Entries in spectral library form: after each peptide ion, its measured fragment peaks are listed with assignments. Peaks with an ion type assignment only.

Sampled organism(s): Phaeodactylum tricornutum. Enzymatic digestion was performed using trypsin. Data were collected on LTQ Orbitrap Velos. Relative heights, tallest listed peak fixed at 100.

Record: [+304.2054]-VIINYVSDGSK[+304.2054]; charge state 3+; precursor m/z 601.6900
136.076 (57) <imm. Y>
228.134 (11) <internal IN>
278.114 (3) <internal NY>
305.211 (5) <tag ion>
341.218 (3) <internal IIN>
390.210 (6) <y5-H2O(2+)>
399.217 (7) <y5(2+)>
404.277 (13) <b1>
448.753 (5) <y6(2+)>
451.315 (39) <y1>
517.362 (25) <b2>
538.347 (13) <y2>
595.371 (29) <y3>
595.682 (7) <precursor-H2O(3+)>
596.008 (3) <precursor-NH3(3+)>
630.445 (26) <b3>
692.382 (3) <y4-H2O>
710.394 (27) <y4>
744.488 (64) <b4>
779.419 (12) <y5-H2O>
797.427 (100) <y5>
896.491 (16) <y6>
907.551 (66) <b5>
1006.618 (16) <b6>
1173.589 (3) <y8>
Assignment confidence: confident

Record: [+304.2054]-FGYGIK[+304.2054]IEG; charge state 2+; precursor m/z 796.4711
136.076 (26) <imm. Y>
187.071 (12) <y2-H2O>
305.209 (57) <tag ion>
424.282 (29) <a1>
452.278 (68) <b1>
509.305 (34) <b2>
644.366 (24) <a3>
672.364 (29) <b3>
729.384 (100) <b4>
750.463 (19) <y4>
814.473 (34) <a5>
842.469 (53) <b5>
920.579 (8) <y6>
1083.636 (11) <y7>
1140.663 (12) <y8>
Assignment confidence: confident